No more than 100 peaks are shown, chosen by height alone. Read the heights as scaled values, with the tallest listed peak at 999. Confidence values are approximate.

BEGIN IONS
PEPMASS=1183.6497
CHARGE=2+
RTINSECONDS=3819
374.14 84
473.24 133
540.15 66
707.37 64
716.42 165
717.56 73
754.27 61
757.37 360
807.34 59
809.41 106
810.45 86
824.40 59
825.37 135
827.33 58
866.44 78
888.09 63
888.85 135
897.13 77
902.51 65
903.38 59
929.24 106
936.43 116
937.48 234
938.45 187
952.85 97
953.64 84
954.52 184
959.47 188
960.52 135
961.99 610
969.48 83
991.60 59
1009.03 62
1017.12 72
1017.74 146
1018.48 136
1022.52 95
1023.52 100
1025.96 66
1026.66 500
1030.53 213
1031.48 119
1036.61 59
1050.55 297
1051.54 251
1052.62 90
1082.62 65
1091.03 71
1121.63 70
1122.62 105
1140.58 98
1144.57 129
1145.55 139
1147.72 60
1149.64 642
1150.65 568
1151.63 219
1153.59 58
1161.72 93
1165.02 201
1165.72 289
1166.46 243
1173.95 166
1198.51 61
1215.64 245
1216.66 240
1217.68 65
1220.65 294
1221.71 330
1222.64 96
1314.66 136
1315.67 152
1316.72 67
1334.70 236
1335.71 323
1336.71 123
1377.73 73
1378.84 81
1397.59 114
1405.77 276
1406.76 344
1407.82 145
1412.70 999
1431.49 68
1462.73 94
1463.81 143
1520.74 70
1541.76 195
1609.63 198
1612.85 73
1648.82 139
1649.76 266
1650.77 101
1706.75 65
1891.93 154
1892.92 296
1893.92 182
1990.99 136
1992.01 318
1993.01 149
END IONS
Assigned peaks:
mz,ion
754.27,b7
825.37,b8
936.43,b9-H2O
937.48,b9-NH3
954.52,b9
991.60,y9
1023.52,a10
1315.67,y12
1316.72,y12 isotope
1412.70,y13
1520.74,b14-H2O
1541.76,y14
1612.85,y15
1649.76,b15-H2O
1650.77,b15-H2O isotope
Peptide matches:
1. INATILQAEPPVQYEVTGIGPR, 55%
2. none of these, 45%

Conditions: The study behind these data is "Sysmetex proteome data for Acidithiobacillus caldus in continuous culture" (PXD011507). Source organism: Acidithiobacillus caldus. The sample: strain: DSM 8584; genome: GCF_000175575.2; setting: axenic continuous culture, 38 °C; medium: Mackintosh basal salt medium with 5 mM potassium tetrathionate, pH 2.0. Peptides were generated by digestion with trypsin. Mass spectrometer LTQ Orbitrap Elite, fragmentation CID. Fragments were measured at unit resolution, so match them within 0.5 m/z.